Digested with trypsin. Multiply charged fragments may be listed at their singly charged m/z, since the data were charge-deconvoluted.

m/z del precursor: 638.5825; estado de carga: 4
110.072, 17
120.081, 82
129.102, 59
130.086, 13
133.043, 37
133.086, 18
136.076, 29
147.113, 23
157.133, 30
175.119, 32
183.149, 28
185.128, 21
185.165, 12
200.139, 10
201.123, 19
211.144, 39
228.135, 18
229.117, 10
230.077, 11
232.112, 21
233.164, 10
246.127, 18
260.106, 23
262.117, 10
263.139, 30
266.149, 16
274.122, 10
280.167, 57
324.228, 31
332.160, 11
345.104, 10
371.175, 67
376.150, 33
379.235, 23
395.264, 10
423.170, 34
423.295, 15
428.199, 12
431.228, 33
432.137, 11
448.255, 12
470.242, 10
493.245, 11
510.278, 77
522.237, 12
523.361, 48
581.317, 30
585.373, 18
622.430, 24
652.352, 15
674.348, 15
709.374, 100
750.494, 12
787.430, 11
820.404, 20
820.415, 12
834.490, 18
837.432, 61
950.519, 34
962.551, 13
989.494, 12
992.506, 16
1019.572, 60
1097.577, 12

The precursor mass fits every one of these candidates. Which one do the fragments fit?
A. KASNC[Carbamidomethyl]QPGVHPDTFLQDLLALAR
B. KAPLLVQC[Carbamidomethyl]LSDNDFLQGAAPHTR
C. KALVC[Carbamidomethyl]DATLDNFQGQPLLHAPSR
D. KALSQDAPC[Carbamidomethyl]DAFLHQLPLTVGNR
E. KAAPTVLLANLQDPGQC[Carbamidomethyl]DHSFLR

Answer: B

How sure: 0.99
Explained peaks:
imm H: 110.072
imm F: 120.081
imm C(cam): 133.043
y1: 175.119
b2: 200.139
b3-NH3: 280.167
internal PLL: 324.228
internal DND: 345.104
internal APLL: 395.264
internal PLLV: 423.295
internal SDND: 432.137
y4: 510.278
b5: 523.361
y5: 581.317
b6: 622.430
y6: 652.352
y7: 709.374
b7: 750.494
y8-NH3: 820.404
y8: 837.432
y9: 950.519
y10: 1097.577